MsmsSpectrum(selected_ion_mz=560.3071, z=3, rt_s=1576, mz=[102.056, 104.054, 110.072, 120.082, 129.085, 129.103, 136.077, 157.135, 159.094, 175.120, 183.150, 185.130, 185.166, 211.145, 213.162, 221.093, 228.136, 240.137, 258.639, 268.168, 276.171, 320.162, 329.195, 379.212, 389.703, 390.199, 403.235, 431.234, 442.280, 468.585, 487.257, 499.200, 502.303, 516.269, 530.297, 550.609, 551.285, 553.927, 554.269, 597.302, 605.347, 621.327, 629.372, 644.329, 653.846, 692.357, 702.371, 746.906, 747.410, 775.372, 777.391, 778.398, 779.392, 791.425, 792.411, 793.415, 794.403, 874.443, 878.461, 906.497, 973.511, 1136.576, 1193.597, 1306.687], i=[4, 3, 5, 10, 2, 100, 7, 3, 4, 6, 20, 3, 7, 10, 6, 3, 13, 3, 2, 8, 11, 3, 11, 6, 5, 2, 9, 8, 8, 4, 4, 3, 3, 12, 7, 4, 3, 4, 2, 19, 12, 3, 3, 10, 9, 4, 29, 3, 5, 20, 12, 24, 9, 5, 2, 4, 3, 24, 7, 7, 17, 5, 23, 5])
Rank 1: FKPLGYVVMQHGFR
How sure: 99%
PTMs: none; Mass error: +10.8 ppm; Explained intensity: 45%; Bond coverage: 11 of 13; Source protein: Chromosome partitioning protein (C3Y92_17835, A0A4P6HQE5); Precursor neutral mass: 1677.899 Da; Order taken from the database: F1-K2, G12-F13
What each peak is:
y1	175.12
y3	379.21
y4	516.27
y4++	258.64
y5	644.33
y6	775.37
y7	874.44
y8	973.51
y8++	487.26
y9	1136.58
y10	1193.60
y10++	597.30
y11	1306.69
y11++	653.85
y12++	702.37
y12+++	468.59
b2	276.17
b7++	403.24
internal PLG	268.17
internal GYV	320.16
internal PLGY	431.23
internal PLGYV	530.30
internal PLGYVV	629.37
imm M	104.05
imm H	110.07
imm F	120.08
imm Y	136.08
Likely co-fragmented peptide: ENSWYLPGR [z=2] - y3 329.20, y4 442.28, y5 605.35, y6 791.43, y7 878.46

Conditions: Sample details: material: cells; genotype: wild type; treatment: electron donor: ethanol; dose: 20 mM; medium: sulfate basal medium with cobalt and vitamin B12; time: mid-exponential phase. Proteins were cut into peptides with trypsin. Acquired on Orbitrap Exploris 480 with HCD.